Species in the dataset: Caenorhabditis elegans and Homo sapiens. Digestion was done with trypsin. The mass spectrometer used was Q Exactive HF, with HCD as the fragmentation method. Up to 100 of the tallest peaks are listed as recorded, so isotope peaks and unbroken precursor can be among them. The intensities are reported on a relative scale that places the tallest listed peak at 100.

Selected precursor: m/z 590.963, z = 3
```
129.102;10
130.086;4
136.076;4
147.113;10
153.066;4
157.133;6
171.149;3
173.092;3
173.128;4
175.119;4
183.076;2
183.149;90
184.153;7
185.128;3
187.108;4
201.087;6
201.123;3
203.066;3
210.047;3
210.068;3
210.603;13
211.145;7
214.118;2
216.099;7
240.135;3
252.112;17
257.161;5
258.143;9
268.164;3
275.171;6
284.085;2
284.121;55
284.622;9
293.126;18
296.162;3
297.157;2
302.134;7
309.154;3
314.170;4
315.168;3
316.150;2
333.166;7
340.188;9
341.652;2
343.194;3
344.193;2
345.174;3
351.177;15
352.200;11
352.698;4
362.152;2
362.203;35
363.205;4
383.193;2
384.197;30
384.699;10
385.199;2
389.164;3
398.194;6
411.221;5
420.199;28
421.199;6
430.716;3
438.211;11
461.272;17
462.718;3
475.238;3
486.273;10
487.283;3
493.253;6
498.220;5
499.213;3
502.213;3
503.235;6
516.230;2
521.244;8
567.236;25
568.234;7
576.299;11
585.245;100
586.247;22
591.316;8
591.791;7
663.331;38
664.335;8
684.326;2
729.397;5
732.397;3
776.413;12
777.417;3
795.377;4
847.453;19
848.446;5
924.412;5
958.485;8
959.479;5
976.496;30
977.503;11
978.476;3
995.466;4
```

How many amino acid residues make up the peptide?
16 residues.

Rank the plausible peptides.
HNVSM(ox)PIEAISDVSQK
Estimated confidence: 99%

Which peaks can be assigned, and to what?
147.113 y1+ +K, 275.171 y2+ +Q, 362.203 y3+ +S, 461.272 y4+ +V, 576.299 y5+ +D, 663.331 y6+ +S, 776.413 y7+ +I, 847.453 y8+ +A, 976.496 y9+ +E, 252.112 b2+ +HN, 351.177 b3+ +V, 438.211 b4+ +S, 585.245 b5+ +M(ox), 293.126 b5++, 341.652 b6++ +P, 795.377 b7+ +I, 398.194 b7++, 462.718 b8++ +E, 995.466 b9+ +A, 129.102 y1-H2O+, 130.086 y1-NH3+, 257.161 y2-H2O+, 258.143 y2-NH3+, 344.193 y3-H2O+, 345.174 y3-NH3+, 173.092 y3-NH3++, 958.485 y9-H2O+, 333.166 b3-H2O+, 420.199 b4-H2O+, 210.603 b4-H2O++, 521.244 b5-CH4SO+, 567.236 b5-H2O+, 284.121 b5-H2O++, 157.133 internal AI-CO, 173.128 internal IS-CO, 183.076 internal EA-H2O, 183.149 internal PI-CO, 185.128 internal AI, 187.108 internal VS, 201.087 internal EA, 201.123 internal IS, 203.066 internal SD, 211.145 internal PI, 214.118 internal NV, 216.099 internal SQ, 296.162 internal IEA-H2O, 297.157 internal VSQ-H2O, 302.134 internal SDV, 314.170 internal IEA, 315.168 internal VSQ, 316.150 internal ISD, 340.188 internal PIE, 389.164 internal SDVS, 411.221 internal PIEA, 184.153 internal PI-CO iso1, 284.622 b5-H2O++ iso1, 363.205 y3+ iso1, 421.199 b4-H2O+ iso1, 568.234 b5-H2O+ iso1, 586.247 b5+ iso1, 664.335 y6+ iso1, 777.417 y7+ iso1, 977.503 y9+ iso1

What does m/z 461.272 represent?
m/z 461.272 corresponds to y4+, i.e. the last 4 residues (VSQK), charge 1+.

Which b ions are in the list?
b2, b3, b4, b5, b6, b7, b8 and b9.